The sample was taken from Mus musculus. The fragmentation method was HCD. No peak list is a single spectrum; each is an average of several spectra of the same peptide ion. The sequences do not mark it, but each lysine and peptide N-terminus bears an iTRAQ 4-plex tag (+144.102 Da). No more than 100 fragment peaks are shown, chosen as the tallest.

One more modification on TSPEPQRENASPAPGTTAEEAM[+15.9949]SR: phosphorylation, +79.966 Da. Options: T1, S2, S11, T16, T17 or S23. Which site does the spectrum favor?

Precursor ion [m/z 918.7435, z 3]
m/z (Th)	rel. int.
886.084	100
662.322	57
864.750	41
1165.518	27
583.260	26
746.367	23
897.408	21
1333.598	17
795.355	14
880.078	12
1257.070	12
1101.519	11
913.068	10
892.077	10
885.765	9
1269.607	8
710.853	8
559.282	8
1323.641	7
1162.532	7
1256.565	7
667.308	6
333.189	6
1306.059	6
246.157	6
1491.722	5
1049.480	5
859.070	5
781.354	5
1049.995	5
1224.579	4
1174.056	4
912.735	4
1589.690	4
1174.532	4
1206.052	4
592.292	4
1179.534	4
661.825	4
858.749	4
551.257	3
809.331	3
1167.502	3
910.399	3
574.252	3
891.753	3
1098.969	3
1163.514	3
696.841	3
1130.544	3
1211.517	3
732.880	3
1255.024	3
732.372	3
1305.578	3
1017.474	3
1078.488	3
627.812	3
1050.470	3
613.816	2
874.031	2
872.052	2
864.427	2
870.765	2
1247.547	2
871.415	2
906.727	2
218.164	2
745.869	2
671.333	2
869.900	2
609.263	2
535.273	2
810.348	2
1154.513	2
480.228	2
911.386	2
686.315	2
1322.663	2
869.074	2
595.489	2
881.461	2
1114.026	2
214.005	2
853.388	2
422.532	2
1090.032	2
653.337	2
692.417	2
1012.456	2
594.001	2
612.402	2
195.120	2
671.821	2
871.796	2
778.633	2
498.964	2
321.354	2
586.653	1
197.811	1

S11 accounts for y(11)²⁺ at 583.260, y(11) at 1165.518 and y(13) at 1333.598, which T16 cannot do. Localization to S11 is in line with y(11)²⁺ at 583.260, y(11) at 1165.518 and y(13) at 1333.598; localization to T17 is not. The ion evidence from b(2) at 333.189, b(4) at 559.282 and b(9)²⁺ at 592.292 matches a modified S11 and not a modification on S2. S11 carries the modification: TSPEPQRENAS[+79.9663]PAPGTTAEEAM[+15.9949]SR.

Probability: 99%
Peak assignments:
mz,ion
218.164,a(1)
246.157,b(1)
333.189,b(2)
480.228,y(4)
535.273,b(8)²⁺
551.257,y(11)-CH4SO²⁺
559.282,b(4)
574.252,y(11)-H2O²⁺
583.260,y(11)²⁺
592.292,b(9)²⁺
609.263,y(5)
627.812,b(10)²⁺
662.322,b(11)-H3PO4²⁺
667.308,y(13)²⁺
710.853,b(12)-H3PO4²⁺
746.367,b(13)-H3PO4²⁺
795.355,b(13)²⁺
809.331,y(7)
810.348,y(7) isotope
886.084,prec-H3PO4³⁺
897.408,prec-CH4SO³⁺
910.399,y(8)
912.735,prec-H2O³⁺
913.068,prec-NH3³⁺
1049.480,y(20)-H3PO4²⁺
1049.995,y(20)-H3PO4²⁺ isotope
1101.519,y(11)-CH4SO
1162.532,y(22)-H3PO4²⁺
1165.518,y(11)
1179.534,y(22)-CH4SO²⁺
1206.052,y(23)-H3PO4²⁺
1211.517,y(22)²⁺
1255.024,y(23)²⁺
1269.607,y(13)-CH4SO
1323.641,b(11)-H3PO4
1333.598,y(13)
1491.722,b(13)-H3PO4
1589.690,b(13)